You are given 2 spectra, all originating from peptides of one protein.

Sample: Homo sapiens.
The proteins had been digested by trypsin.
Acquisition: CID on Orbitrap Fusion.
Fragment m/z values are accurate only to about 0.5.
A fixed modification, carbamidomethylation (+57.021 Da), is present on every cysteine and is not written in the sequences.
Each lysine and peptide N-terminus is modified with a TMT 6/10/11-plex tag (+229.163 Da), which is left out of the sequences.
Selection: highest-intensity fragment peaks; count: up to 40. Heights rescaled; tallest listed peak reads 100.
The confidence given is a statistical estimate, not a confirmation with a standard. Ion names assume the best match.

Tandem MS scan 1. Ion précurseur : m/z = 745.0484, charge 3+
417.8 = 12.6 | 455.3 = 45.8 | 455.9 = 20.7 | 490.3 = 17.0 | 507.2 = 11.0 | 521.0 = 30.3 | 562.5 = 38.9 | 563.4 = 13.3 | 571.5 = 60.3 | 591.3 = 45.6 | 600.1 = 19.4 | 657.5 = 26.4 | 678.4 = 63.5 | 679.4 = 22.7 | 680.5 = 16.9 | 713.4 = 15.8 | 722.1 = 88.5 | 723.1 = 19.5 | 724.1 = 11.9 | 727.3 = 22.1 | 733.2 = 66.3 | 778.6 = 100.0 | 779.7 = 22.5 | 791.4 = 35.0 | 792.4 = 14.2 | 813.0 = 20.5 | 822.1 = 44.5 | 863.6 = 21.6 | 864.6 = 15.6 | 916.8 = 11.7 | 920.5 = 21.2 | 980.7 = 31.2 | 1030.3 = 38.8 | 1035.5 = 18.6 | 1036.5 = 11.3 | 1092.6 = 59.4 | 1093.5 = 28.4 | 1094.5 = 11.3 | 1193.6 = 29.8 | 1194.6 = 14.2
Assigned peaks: y4 at 490.3, y5 at 591.3, y6 at 678.4, y7 at 791.4, y8 at 920.5, y9 at 1035.5, y10 at 1092.6, y11 at 1193.6, y14^2 at 727.3, b7^2 at 455.3, b8^2 at 521.0, b9^2 at 571.5, b10^2 at 600.1, b11^2 at 657.5, b12^2 at 722.1, b13^2 at 778.6, b14^2 at 822.1, b17^2 at 980.7, b18^2 at 1030.3, b9-18^2 at 562.5, b14-18^2 at 813.0, b15-18^2 at 863.6, y6 isotope at 679.4, y7 isotope at 792.4, y9 isotope at 1036.5, y10 isotope at 1093.5, y11 isotope at 1194.6
Likeliest peptide: LHLSTAGMTGDELSTSEVR - 0.99

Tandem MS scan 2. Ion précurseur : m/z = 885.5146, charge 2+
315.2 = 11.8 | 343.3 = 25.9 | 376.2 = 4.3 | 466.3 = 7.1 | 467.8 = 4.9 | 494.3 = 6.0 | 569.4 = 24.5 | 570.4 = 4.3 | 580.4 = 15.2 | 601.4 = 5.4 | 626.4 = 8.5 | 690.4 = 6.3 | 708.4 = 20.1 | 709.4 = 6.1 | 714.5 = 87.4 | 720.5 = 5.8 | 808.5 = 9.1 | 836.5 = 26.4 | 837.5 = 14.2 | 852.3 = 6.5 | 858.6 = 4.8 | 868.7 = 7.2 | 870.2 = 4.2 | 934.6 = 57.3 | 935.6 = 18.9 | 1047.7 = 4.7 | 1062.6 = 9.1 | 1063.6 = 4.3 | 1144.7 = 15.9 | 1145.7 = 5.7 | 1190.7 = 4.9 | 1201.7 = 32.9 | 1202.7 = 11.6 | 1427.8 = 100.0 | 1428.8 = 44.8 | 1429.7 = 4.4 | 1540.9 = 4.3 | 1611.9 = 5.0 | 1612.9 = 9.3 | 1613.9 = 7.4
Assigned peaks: y1 at 376.2, y3 at 580.4, y5 at 708.4, y6 at 837.5, y7 at 934.6, y7^2 at 467.8, y8 at 1047.7, y9 at 1144.7, y10 at 1201.7, y10^2 at 601.4, y12 at 1427.8, y12^2 at 714.5, b1 at 343.3, b3 at 569.4, b4 at 626.4, b6 at 836.5, b8 at 1062.6, b10 at 1190.7, y5-18 at 690.4, a1 at 315.2, a6 at 808.5, b3 isotope at 570.4, y5 isotope at 709.4, y7 isotope at 935.6, b8 isotope at 1063.6, y9 isotope at 1145.7, y10 isotope at 1202.7, y12 isotope at 1428.8
Likeliest peptide: LPEGPLPEGAGFK - 0.99

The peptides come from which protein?
Protein AHNAK2 (AHNAK2, Q8IVF2).